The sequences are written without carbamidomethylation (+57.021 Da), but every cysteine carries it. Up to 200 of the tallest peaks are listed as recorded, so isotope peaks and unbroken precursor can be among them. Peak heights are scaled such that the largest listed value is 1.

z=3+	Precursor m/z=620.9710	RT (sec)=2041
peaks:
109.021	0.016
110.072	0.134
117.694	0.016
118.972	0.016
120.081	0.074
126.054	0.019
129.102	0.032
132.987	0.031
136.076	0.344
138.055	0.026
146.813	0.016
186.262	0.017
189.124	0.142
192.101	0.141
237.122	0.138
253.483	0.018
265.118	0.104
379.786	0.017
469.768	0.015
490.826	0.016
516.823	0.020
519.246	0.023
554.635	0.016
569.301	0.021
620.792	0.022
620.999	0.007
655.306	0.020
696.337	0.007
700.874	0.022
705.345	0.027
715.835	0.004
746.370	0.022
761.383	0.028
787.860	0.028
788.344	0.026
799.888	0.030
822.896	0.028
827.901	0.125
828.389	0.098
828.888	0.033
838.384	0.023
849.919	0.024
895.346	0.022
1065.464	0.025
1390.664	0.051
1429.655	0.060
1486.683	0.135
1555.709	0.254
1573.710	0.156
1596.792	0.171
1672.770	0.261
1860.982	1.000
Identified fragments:
- 110.07: immonium H
- 136.08: immonium Y
- 189.12: y2
- 237.12: a2
- 265.12: b2
- 569.30: y6
- 761.38: y14-H2O²⁺
- 827.90: b15-H2O²⁺
- 828.39: b15-NH3²⁺
- 828.89: b15-NH3²⁺ isotope
- 1065.46: b9
- 1429.66: b12
- 1486.68: b13
- 1555.71: b14-H2O
- 1573.71: b14
- 1596.79: y15
- 1672.77: b15
Shortlist:
- YTGERCQAVQVHGSVLG (prob. 0.90)
PTMs: only the fixed ones | Mass error: -2.0 ppm | Backbone bonds with an ion: 7 of 16 | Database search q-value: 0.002 | Organism: Homo sapiens | Observed mass: 1859.891 Da

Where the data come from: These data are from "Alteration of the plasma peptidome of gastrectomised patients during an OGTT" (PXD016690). Derived from Homo sapiens. The sample: material: blood plasma; extract: acetonitrile precipitation and HLB solid-phase extraction (peptides). The spectra come from peptides that were not subjected to protease digestion. These spectra were measured on Q Exactive.